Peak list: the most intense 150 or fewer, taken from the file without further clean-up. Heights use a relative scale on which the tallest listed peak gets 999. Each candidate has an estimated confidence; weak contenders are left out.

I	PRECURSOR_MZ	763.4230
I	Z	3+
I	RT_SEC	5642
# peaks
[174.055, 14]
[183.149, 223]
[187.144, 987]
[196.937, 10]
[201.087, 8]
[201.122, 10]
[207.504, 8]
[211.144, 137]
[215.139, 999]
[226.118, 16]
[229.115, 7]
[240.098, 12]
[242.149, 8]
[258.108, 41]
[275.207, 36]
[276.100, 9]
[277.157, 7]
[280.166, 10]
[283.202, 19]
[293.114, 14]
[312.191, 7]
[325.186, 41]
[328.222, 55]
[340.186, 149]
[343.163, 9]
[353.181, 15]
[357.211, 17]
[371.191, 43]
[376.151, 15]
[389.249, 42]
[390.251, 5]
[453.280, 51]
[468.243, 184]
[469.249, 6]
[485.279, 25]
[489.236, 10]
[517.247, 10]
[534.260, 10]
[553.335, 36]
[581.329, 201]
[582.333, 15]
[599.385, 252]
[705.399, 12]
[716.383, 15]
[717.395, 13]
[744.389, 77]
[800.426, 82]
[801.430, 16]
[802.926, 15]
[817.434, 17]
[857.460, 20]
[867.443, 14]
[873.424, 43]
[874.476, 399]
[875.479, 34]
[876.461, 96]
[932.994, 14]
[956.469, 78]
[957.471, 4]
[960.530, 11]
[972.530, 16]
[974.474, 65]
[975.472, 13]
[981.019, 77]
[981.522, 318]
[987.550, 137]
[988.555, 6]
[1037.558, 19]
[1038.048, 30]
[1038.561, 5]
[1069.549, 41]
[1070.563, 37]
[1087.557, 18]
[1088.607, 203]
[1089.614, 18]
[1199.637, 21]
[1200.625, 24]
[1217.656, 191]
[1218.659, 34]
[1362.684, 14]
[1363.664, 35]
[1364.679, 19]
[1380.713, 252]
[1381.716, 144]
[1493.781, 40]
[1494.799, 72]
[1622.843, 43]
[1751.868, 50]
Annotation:
y2+ 275.207
y3+ 389.249
y5+ 599.385
y7+ 874.476
y8+ 987.550
y9+ 1088.607
y10+ 1217.656
y11+ 1380.713
y12+ 1493.781
y16++ 981.019
y17++ 1037.558
b2+ 215.139
b3+ 328.222
y6-NH3+ 800.426
y10-H2O+ 1199.637
y10-NH3+ 1200.625
y14-NH3++ 867.443
a2+ 187.144
IP-CO internal 183.149
IP internal 211.144
EQ-H2O internal 240.098
QL internal 242.149
EQ internal 258.108
GW[+31.9898] internal 276.100
YE internal 293.114
PLN internal 325.186
PIE internal 340.186
IEQ-H2O internal 353.181
IEQ internal 371.191
PLNK internal 453.280
PIEQ internal 468.243
PIEQL internal 581.329
PIEQLY internal 744.389
y3+ isotope 390.251
PIEQ internal isotope 469.249
PIEQL internal isotope 582.333
y6-NH3+ isotope 801.430
y7+ isotope 875.479
y8+ isotope 988.555
y9+ isotope 1089.614
y10+ isotope 1218.659
y11+ isotope 1381.716
Proposed sequence: TLIPIEQLYETIGW[+31.9898]PLNKK
Assignment confidence: highly likely, 90%
Monoisotopic mass: 2287.2464 Da
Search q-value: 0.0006
Species: Sordaria macrospora
Residues whose order the peaks leave open: T1-L2, P4-Q7, G13-W14, P15-L16

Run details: Organism(s): Sordaria macrospora. The sample: strain: R19027 (wild type); genotype: wild type; genome: PRJNA391581; material: mycelium; time: 7 days; medium: BMM liquid medium; method: trypsin digestion, pH 8. Proteolysis: trypsin.